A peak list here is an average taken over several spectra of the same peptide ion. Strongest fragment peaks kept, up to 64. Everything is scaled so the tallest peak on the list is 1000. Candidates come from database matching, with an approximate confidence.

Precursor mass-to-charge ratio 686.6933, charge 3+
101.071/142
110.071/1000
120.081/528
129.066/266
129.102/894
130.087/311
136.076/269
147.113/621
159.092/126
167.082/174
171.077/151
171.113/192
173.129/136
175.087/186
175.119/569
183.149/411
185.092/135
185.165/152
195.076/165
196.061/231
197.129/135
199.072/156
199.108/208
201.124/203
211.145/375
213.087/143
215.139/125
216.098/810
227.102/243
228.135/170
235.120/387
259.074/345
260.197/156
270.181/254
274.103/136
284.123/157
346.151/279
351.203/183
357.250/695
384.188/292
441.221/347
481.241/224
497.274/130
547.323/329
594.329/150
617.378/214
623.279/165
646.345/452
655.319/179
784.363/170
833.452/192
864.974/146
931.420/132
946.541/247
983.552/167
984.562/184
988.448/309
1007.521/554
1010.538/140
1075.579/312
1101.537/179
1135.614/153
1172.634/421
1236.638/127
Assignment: TNNPPSAQIKPGEYGFPLK, probability 60%; alternatively TNNPPSAQIKPGEYGFPIK, probability 30%
What each peak is (best match):
101.071	imm Q
120.081	imm F
129.102	y1-H2O
130.087	y1-NH3
136.076	imm Y
147.113	y1
199.072	b2-NH3
216.098	b2
260.197	y2
284.123	int. PGE
357.250	y3
384.188	int. PSAQ
481.241	int. PPSAQ
497.274	int. PSAQI
594.329	int. PPSAQI
864.974	y16(2+)
1007.521	y9
1135.614	y10

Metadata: Sample from Escherichia coli. Fragmentation by HCD.